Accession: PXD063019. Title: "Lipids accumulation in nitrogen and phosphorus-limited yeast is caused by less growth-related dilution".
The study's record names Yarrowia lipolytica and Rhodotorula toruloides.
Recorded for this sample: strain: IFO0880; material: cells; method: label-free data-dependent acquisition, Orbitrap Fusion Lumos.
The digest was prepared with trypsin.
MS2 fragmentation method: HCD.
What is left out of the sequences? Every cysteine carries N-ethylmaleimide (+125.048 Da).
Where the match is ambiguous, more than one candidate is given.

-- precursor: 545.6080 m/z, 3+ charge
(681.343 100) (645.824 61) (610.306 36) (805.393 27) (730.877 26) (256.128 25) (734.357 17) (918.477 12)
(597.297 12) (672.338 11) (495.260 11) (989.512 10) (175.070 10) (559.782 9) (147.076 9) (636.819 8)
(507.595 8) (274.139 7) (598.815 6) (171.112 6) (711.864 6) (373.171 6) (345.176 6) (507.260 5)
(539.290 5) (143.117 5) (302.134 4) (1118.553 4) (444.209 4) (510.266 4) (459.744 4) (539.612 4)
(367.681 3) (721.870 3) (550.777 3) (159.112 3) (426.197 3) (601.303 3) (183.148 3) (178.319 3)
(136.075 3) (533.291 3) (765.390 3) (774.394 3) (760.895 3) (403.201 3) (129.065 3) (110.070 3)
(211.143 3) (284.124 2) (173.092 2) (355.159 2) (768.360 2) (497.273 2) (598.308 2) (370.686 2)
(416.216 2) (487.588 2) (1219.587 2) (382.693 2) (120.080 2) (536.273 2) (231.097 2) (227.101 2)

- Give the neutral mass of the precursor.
  That works out to 1633.802 Da: (m/z − 1.00728) × 3.

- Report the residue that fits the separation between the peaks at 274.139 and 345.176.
  The observed gap, 71.037, agrees with the residue mass of alanine (A), 71.037.

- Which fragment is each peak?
  510.266 y4+ | 597.297 y5+ | 734.357 y6+ | 367.681 y6++ | 805.393 y7+ | 403.201 y7++ | 918.477 y8+ | 459.744 y8++ | 989.512 y9+ | 495.260 y9++ | 1118.553 y10+ | 559.782 y10++ | 610.306 y11++ | 645.824 y12++ | 681.343 y13++ | 730.877 y14++ | 487.588 y14+++ | 774.394 y15++ | 175.070 b2+ | 274.139 b3+ | 345.176 b4+ | 416.216 b5+ | 636.819 b13++ | 550.777 y10-H2O++ | 601.303 y11-H2O++ | 672.338 y13-H2O++ | 721.870 y14-H2O++ | 765.390 y15-H2O++ | 256.128 b3-H2O+ | 147.076 a2+ | 143.117 VA-CO internal | 171.112 VA internal | 173.092 AT internal | 231.097 TE internal | 284.124 ATE-H2O internal | 302.134 ATE internal | 373.171 AATE internal | 110.070 imm. H | 120.080 imm. F

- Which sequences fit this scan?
  SSVAATEAIAHSFTSR (confidence 99%)